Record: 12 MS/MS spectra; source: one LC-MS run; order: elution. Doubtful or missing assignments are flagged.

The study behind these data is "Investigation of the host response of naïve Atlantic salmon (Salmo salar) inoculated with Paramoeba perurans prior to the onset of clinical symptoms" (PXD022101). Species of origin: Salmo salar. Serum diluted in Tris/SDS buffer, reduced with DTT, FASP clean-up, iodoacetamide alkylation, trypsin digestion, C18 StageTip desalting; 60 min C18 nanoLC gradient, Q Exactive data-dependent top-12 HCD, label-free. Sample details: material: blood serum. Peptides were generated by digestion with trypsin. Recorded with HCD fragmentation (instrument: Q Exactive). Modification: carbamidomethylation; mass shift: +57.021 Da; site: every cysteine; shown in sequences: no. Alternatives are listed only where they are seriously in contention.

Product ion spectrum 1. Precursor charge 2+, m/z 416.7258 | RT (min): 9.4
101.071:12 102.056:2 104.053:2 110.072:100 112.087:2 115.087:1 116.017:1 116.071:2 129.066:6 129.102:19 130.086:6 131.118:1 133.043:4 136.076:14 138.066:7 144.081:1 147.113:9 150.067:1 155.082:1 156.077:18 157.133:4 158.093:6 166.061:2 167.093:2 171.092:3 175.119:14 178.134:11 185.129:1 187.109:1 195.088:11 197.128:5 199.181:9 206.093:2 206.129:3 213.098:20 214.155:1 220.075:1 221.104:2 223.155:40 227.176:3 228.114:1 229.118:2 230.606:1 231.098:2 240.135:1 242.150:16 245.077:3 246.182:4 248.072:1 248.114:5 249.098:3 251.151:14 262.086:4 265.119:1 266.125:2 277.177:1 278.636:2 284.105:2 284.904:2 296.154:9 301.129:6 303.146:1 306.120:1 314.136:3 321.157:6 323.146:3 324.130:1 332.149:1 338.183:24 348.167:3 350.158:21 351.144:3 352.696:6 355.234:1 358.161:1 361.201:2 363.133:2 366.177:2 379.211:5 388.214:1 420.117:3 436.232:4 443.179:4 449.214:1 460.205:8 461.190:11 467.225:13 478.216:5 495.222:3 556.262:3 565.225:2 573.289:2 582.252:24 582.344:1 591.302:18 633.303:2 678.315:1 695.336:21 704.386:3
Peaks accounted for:
- y1, 156.08
- y2, 213.10
- y3, 350.16
- y4, 478.22
- y5, 591.30
- y5^2, 296.15
- y6, 704.39
- y6^2, 352.70
- y7^2, 388.21
- b2, 129.07
- b3, 242.15
- b4, 355.23
- y1-H2O, 138.07
- y2-H2O, 195.09
- y3-H2O, 332.15
- y4-H2O, 460.21
- y4-NH3, 461.19
- y4-NH3^2, 231.10
- a2, 101.07
- a3, 214.16
- internal QHG, 323.15
- internal LQH, 379.21
- internal LQHG, 436.23
- imm(H), 110.07
Possible sequences: {"GAILQHGH": "high, 99%"}

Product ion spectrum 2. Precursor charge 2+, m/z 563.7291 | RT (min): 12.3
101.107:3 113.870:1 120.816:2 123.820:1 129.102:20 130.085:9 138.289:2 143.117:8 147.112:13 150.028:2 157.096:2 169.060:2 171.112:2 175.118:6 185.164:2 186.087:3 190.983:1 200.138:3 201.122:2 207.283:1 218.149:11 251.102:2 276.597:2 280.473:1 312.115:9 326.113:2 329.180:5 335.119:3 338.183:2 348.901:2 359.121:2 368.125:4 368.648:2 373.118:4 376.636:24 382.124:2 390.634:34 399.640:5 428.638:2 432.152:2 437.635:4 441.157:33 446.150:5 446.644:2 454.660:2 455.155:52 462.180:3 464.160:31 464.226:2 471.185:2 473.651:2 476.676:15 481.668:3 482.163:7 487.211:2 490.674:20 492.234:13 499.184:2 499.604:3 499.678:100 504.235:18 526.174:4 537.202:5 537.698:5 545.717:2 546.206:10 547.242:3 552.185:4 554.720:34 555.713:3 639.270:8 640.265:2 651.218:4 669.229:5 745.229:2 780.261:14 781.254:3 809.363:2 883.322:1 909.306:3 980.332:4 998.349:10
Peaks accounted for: none made
Possible sequences: unidentified

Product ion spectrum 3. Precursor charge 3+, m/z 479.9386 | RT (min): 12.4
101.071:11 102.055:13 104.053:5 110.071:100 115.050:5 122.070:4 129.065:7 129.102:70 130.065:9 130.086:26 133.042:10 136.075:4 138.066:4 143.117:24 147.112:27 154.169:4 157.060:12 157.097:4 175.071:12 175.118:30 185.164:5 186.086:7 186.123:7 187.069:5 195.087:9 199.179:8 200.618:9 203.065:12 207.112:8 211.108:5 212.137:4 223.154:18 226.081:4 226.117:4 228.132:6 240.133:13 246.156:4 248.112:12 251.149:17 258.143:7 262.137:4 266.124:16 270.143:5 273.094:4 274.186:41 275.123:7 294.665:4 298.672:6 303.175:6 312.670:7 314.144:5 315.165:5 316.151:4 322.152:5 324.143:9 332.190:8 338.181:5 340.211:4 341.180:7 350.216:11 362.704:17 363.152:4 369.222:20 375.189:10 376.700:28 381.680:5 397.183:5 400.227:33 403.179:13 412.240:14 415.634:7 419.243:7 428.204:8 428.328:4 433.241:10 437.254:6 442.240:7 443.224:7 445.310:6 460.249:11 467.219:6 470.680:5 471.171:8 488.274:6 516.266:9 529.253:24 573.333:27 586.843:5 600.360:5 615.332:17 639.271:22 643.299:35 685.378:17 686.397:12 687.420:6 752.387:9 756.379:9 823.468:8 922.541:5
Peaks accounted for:
- y1, 147.11
- y3, 332.19
- y4, 460.25
- y5, 573.33
- y7, 823.47
- y7^2, 412.24
- y8, 922.54
- y10^2, 586.84
- y11^3, 437.25
- b2, 129.07
- b3, 266.12
- b4, 403.18
- b5, 516.27
- b6, 615.33
- b7, 752.39
- b7^2, 376.70
- b8^2, 433.24
- y1-H2O, 129.10
- y1-NH3, 130.09
- y2-NH3, 258.14
- y3-NH3, 315.17
- y4-H2O, 442.24
- y4-NH3, 443.22
- b3-H2O, 248.11
- a2, 101.07
- a4, 375.19
- a5, 488.27
- internal QGQ, 314.14
- internal HIV, 350.22
- imm(H), 110.07
Possible sequences: {"AGHHIVHIIQGQK": "high, 99%"}

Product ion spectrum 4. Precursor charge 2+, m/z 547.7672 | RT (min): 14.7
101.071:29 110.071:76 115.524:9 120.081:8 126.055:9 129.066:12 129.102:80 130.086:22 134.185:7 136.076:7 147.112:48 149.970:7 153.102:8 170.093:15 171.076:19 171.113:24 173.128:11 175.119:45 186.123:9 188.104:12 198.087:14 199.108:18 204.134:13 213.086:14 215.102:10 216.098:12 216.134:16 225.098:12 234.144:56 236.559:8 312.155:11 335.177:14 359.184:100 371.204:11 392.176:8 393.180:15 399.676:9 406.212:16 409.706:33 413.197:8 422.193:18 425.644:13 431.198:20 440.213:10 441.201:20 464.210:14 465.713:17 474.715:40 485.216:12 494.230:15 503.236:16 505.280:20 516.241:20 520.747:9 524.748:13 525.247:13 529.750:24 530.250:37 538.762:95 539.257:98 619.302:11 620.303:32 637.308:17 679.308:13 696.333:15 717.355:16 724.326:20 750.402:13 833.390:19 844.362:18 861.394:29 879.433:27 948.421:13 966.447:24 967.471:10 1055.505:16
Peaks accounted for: none made
Possible sequences: none found

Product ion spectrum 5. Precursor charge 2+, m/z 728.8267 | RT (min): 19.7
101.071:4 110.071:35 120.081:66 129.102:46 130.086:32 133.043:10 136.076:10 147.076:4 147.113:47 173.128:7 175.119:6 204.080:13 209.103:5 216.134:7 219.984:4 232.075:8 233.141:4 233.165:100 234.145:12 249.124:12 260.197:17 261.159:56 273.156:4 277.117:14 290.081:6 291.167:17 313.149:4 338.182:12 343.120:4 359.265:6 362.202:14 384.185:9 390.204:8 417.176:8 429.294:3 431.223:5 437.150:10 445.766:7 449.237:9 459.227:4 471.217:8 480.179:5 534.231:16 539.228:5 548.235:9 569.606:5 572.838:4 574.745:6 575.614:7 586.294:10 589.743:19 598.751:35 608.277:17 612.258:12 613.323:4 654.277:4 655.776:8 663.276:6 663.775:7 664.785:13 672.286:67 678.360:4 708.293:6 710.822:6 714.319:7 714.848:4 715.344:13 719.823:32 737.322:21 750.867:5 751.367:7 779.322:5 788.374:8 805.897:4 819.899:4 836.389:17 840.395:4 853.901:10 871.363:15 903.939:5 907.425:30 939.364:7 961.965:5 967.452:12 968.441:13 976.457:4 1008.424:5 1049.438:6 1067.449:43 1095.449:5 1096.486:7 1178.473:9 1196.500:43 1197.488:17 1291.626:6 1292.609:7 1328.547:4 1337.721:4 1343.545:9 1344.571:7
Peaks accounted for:
- y1, 147.11
- y2, 234.15
- y3, 291.17
- y4, 362.20
- y5, 449.24
- y6, 586.29
- y7, 737.32
- y8, 836.39
- y9, 907.43
- y10, 1067.45
- y10^2, 534.23
- y11, 1196.50
- y11^2, 598.75
- y12^2, 672.29
- b2, 261.16
- b3, 390.20
- b7, 871.36
- b8, 1008.42
- b9, 1095.45
- b9^2, 548.24
- b11^2, 612.26
- b12^2, 655.78
- y1-H2O, 129.10
- y1-NH3, 130.09
- y2-H2O, 216.13
- y3-H2O, 273.16
- y5-H2O, 431.22
- y10-H2O, 1049.44
- y11-H2O, 1178.47
- y11-H2O^2, 589.74
- y12-H2O^2, 663.28
- y12-NH3^2, 663.78
- b9-H2O^2, 539.23
- b10-H2O^2, 574.75
- a2, 233.17
- precursor-H2O^2, 719.82
- internal CA-CO, 204.08
- internal CA, 232.08
- internal FE-CO, 249.12
- internal FE, 277.12
- internal EC, 290.08
- internal FEC, 437.15
- imm(H), 110.07
- imm(F), 120.08
- imm(C(cam)), 133.04
Possible sequences: {"IFECAVEHSAGSK, carrying a sodium ion in place of a proton (+21.982 Da) at an undetermined site": "fairly high, 90%"}

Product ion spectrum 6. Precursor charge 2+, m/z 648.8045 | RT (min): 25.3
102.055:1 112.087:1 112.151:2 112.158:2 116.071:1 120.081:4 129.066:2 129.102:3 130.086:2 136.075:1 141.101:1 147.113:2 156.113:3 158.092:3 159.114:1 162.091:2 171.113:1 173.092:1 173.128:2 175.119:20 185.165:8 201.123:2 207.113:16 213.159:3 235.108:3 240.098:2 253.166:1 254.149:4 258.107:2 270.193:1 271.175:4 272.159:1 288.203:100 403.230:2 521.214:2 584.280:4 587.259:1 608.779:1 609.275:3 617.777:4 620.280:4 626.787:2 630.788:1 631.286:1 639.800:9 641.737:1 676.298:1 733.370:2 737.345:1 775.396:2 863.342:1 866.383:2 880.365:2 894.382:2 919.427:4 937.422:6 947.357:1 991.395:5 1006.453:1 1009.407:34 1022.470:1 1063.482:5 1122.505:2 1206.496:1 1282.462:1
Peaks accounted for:
- y1, 175.12
- y2, 288.20
- y3, 403.23
- y7, 775.40
- y10^2, 584.28
- b2, 258.11
- b8, 894.38
- b9, 1009.41
- y1-NH3, 158.09
- y2-H2O, 270.19
- y2-NH3, 271.18
- y9-NH3, 1022.47
- b2-H2O, 240.10
- b6-H2O, 676.30
- b9-H2O, 991.40
- a1, 102.06
- a8, 866.38
- precursor-H2O^2, 639.80
- internal AT, 173.09
- imm(R-NH3), 112.09
Possible sequences: {"EQLEATAEDLR, carrying a sodium ion in place of a proton (+21.982 Da) at an undetermined site": "fairly high, 90%"}

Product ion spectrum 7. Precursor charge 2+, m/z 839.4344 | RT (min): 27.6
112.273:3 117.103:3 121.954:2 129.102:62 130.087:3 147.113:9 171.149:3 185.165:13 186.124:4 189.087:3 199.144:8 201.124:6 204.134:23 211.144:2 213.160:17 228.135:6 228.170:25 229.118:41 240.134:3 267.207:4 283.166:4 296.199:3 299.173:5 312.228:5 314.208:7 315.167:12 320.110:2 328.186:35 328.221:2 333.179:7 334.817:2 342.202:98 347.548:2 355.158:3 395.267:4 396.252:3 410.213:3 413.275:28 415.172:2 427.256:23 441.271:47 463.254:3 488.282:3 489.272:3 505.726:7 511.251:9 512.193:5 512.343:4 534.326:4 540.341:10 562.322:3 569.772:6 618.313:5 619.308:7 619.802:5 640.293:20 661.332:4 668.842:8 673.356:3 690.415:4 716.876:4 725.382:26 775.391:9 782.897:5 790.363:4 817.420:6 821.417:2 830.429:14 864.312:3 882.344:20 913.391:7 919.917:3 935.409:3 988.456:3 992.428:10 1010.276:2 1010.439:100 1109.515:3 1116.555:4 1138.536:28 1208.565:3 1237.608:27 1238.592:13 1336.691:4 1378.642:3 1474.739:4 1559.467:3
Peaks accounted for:
- y1, 147.11
- y2, 204.13
- y3, 355.16
- y5, 511.25
- y6, 640.29
- y9, 913.39
- y10, 1010.44
- y10^2, 505.73
- y11, 1138.54
- y11^2, 569.77
- y12, 1237.61
- y12^2, 619.31
- y13^2, 668.84
- y14^2, 725.38
- y15^2, 782.90
- b2, 229.12
- b3, 342.20
- b4, 441.27
- b5, 540.34
- b14, 1474.74
- y1-H2O, 129.10
- y1-NH3, 130.09
- y2-H2O, 186.12
- y10-H2O, 992.43
- y14-NH3^2, 716.88
- a2, 201.12
- a3, 314.21
- a4, 413.28
- a5, 512.34
- precursor-H2O^2, 830.43
- internal VV-CO, 171.15
- internal LV-CO, 185.17
- internal VV, 199.14
- internal LV, 213.16
- internal VK, 228.17
- internal LVV, 312.23
- internal DLV, 328.19
- internal DLVV, 427.26
Possible sequences: {"IDLVVKPGTDEGVEGK with a sodium ion in place of a proton (+21.982 Da) (unlocalised)": "fairly high, 90%"}

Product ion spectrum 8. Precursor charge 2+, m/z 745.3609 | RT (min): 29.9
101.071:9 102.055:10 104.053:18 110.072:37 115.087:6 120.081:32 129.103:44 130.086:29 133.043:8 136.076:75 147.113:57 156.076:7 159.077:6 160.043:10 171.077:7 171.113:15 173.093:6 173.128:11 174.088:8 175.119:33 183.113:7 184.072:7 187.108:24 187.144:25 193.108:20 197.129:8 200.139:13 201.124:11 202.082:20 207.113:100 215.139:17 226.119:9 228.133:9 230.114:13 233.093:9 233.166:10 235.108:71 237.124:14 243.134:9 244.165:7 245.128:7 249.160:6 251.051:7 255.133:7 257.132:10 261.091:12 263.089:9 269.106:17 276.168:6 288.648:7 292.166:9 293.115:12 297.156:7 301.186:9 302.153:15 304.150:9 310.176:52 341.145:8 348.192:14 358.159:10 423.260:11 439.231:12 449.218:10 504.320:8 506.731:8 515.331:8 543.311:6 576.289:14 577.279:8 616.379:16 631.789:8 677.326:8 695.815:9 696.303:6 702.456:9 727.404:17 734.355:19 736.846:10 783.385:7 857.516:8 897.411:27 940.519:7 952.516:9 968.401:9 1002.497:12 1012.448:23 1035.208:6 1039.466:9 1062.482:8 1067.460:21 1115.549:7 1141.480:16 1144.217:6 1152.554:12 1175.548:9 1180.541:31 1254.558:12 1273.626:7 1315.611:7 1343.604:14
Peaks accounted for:
- y1, 147.11
- y2, 310.18
- y3, 423.26
- y11, 1175.55
- b2, 202.08
- b10, 968.40
- b11, 1067.46
- b12, 1180.54
- b13, 1343.60
- y1-H2O, 129.10
- y1-NH3, 130.09
- y2-H2O, 292.17
- y4-H2O, 504.32
- b2-H2O, 184.07
- b3-H2O, 297.16
- a2, 174.09
- a11, 1039.47
- a12, 1152.55
- a13, 1315.61
- precursor-NH3^2, 736.85
- imm(E), 102.06
- imm(Y), 136.08
Possible sequences: {"NSLGAEEASSVLYK, carrying a sodium ion in place of a proton (+21.982 Da) at an undetermined site": "low, 40%"}

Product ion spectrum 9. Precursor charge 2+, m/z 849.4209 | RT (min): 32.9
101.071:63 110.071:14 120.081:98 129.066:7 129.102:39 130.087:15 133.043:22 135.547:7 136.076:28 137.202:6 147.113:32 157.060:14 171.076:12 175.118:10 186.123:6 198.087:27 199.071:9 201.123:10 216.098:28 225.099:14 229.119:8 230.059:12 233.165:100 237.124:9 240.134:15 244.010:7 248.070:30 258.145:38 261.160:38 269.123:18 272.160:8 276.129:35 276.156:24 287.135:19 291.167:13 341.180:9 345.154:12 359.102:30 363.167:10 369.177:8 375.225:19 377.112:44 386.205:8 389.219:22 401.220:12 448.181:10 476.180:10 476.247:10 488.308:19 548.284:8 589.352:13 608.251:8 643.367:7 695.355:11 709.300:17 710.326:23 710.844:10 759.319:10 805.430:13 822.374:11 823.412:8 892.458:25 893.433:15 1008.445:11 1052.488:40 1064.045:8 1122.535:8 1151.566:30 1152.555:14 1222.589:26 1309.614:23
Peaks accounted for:
- y1, 147.11
- y2, 276.16
- y3, 375.23
- y4, 488.31
- y5, 589.35
- y7, 805.43
- y8, 892.46
- y9, 1052.49
- y10, 1151.57
- y11, 1222.59
- y12, 1309.61
- b2, 261.16
- b3, 389.22
- b4, 476.25
- b8, 893.43
- y1-H2O, 129.10
- y1-NH3, 130.09
- y2-H2O, 258.15
- y13-NH3^2, 710.84
- a2, 233.17
- internal QS-H2O, 198.09
- internal VE-CO, 201.12
- internal QS, 216.10
- internal VE, 229.12
- internal CS-H2O, 230.06
- internal CS, 248.07
- internal QSA-H2O, 269.12
- internal QSA, 287.14
- internal FQS-H2O, 345.15
- internal FQS, 363.17
- internal QSAV, 386.21
- imm(Q), 101.07
- imm(F), 120.08
- imm(C(cam)), 133.04
Possible sequences: {"LFQSAVCSSETLVEK": "high, 99%"}

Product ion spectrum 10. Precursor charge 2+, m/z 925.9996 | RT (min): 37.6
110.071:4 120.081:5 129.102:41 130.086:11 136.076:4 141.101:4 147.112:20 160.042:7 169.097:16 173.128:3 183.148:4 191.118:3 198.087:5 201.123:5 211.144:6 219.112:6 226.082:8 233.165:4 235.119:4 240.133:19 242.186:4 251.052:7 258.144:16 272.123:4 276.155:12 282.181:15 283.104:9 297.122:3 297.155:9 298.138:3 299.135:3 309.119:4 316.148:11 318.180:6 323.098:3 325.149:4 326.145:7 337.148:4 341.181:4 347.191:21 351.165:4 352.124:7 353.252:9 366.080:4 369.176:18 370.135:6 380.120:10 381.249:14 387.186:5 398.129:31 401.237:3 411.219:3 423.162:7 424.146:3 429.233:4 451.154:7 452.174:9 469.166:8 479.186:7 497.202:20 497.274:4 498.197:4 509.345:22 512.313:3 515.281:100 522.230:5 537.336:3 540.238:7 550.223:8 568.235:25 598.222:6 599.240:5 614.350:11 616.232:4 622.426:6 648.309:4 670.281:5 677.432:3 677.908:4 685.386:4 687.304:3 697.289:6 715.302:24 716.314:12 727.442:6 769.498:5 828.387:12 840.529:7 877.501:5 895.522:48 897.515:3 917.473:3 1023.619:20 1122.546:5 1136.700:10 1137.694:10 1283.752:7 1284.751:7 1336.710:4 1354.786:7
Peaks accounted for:
- y1, 147.11
- y2, 276.16
- y3, 347.19
- y5, 515.28
- y6, 614.35
- y7, 685.39
- y9, 895.52
- y10, 1023.62
- y10^2, 512.31
- y11, 1136.70
- y13^2, 677.91
- y14^2, 727.44
- y18^2, 877.50
- b3, 226.08
- b4, 283.10
- b5, 398.13
- b6, 497.20
- b7, 568.24
- b8, 715.30
- b9, 828.39
- y1-H2O, 129.10
- y1-NH3, 130.09
- y2-H2O, 258.14
- y5-H2O, 497.27
- b5-H2O, 380.12
- b6-H2O, 479.19
- b7-H2O, 550.22
- b8-H2O, 697.29
- a3, 198.09
- a5, 370.14
- a7, 540.24
- a8, 687.30
- internal PA-CO, 141.10
- internal PA, 169.10
- internal PL-CO, 183.15
- internal AF-CO, 191.12
- internal PL, 211.14
- internal AF, 219.11
- internal PAA, 240.13
- internal IK, 242.19
- internal GDV, 272.12
- internal PLA, 282.18
- internal VAF, 318.18
- internal PAAE, 369.18
- internal PLAV, 381.25
- imm(F), 120.08
- y11 iso1, 1137.69
Possible sequences: {"D(-h2o)GAGDVAFIKPLAVPAAEK": "fairly high, 85%"}

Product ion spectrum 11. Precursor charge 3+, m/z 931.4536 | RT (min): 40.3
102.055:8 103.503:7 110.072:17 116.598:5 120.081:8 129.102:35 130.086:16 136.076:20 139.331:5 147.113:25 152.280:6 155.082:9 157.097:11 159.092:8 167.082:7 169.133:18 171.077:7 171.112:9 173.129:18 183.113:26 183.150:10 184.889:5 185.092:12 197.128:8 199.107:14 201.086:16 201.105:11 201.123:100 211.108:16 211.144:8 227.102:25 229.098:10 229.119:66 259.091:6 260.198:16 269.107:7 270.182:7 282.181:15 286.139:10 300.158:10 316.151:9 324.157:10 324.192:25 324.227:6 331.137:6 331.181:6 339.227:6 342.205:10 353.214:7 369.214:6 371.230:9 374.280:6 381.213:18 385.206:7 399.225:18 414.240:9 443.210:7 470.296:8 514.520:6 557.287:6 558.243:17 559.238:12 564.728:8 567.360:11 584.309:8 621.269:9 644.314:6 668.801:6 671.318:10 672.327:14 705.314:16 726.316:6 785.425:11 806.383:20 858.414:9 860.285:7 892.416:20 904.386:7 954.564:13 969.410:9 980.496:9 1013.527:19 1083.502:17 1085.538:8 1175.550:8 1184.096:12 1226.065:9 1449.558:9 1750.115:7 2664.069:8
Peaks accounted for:
- y1, 147.11
- y2, 260.20
- y5, 567.36
- y8, 954.56
- y15^2, 892.42
- y19^2, 1083.50
- y22^2, 1226.07
- b2, 229.12
- b3, 342.21
- b4, 399.23
- y1-H2O, 129.10
- y1-NH3, 130.09
- b2-H2O, 211.11
- b3-H2O, 324.19
- b4-H2O, 381.21
- a1, 102.06
- a2, 201.12
- a4, 371.23
- internal VLG, 270.18
- internal GVE, 286.14
- internal IDA, 300.16
- imm(H), 110.07
- imm(F), 120.08
Possible sequences: {"EVLGVEGPIDAAFVCQDHHIAHVIK, carrying a calcium ion in place of two protons (+37.947 Da) at an undetermined site": "low, 40%"}

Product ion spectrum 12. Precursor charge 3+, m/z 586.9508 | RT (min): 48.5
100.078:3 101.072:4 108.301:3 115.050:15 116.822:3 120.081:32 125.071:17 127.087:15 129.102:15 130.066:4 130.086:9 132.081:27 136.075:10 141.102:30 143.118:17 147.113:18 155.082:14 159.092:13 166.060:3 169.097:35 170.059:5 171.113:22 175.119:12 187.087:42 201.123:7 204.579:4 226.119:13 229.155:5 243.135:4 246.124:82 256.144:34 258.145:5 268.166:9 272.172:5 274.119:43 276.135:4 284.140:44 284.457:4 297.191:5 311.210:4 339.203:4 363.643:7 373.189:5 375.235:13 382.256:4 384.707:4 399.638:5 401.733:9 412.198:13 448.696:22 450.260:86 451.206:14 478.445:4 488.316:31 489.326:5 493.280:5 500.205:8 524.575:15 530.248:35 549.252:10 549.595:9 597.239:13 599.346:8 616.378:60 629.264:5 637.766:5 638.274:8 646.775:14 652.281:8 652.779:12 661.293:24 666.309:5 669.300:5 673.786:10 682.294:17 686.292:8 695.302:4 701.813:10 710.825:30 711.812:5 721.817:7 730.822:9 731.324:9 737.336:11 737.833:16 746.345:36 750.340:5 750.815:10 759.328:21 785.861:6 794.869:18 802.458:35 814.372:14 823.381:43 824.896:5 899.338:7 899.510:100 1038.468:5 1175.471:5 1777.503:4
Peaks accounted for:
- y1, 147.11
- y4, 493.28
- y7^2, 451.21
- y11^2, 661.29
- y12^2, 710.83
- y13^2, 746.35
- y14^2, 794.87
- y14^3, 530.25
- y15^2, 823.38
- b2, 171.11
- b3, 268.17
- b4, 339.20
- y1-H2O, 129.10
- y1-NH3, 130.09
- y2-NH3, 258.15
- y8-NH3^2, 500.21
- y11-H2O^2, 652.28
- y11-NH3^2, 652.78
- y12-H2O^2, 701.81
- y13-H2O^2, 737.34
- y13-NH3^2, 737.83
- y14-H2O^2, 785.86
- y15-H2O^2, 814.37
- a2, 143.12
- a4, 311.21
- internal GPA, 226.12
- imm(Q), 101.07
- imm(F), 120.08
Possible sequences: {"LGPAVFSADIQEAFQK plus a calcium ion in place of two protons (+37.947 Da), site not determined": "fairly high, 90%"}